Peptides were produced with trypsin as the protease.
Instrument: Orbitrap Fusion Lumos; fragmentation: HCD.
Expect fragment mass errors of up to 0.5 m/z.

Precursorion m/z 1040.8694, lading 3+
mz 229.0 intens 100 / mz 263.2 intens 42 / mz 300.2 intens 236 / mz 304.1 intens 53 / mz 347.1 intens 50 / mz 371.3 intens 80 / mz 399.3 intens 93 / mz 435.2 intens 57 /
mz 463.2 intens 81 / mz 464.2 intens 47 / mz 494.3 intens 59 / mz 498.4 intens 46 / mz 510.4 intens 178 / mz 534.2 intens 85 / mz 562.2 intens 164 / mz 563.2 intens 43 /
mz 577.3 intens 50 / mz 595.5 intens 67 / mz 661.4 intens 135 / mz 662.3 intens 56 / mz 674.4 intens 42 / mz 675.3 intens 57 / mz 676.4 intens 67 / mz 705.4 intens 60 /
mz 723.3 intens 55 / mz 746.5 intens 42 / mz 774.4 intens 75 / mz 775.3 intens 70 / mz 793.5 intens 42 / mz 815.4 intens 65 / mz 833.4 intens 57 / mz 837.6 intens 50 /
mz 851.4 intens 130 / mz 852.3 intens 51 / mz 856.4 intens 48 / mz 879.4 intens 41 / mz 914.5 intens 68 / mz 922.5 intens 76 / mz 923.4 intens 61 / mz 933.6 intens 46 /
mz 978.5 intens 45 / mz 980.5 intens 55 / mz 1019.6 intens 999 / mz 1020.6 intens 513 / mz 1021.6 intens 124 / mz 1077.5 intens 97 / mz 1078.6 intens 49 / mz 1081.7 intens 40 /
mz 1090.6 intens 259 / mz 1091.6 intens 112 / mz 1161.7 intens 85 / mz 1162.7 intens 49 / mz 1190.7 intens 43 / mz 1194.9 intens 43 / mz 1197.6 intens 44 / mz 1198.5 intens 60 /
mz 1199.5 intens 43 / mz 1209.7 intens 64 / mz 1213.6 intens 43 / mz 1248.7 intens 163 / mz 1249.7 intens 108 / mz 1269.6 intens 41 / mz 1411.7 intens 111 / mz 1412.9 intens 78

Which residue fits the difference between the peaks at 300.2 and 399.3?
The spacing comes out at 99.1. That corresponds to valine (V), residue mass 99.1.

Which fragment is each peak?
{"b2": 229.0, "b3": 300.2, "y3": 347.1, "a4": 371.3, "b4": 399.3, "y4": 494.3, "y10++": 510.4, "b5": 562.2, "b5 M+1": 563.2, "y5-H2O": 577.3, "y5": 595.5, "b6": 661.4, "b6 M+1": 662.3, "y6-H2O": 705.4, "y6": 723.3, "b7": 774.4, "y8-H2O": 833.4, "y8": 851.4, "y8 M+1": 852.3, "b9-H2O": 914.5, "y9": 922.5, "b17++": 980.5, "y10": 1019.6, "y10 M+1": 1020.6, "b10-H2O": 1077.5, "b10-H2O M+1": 1078.6, "y11": 1090.6, "y11 M+1": 1091.6, "y12": 1161.7, "y12 M+1": 1162.7, "y13": 1248.7, "y13 M+1": 1249.7, "y14": 1411.7, "y14 M+1": 1412.9}

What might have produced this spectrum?
1. VEAVYVLGTYLWTDVYSAAPAGAQTFSLK (almost certain)

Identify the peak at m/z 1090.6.
m/z 1090.6, ion y11, the last 11 residues (APAGAQTFSLK), charge 1+.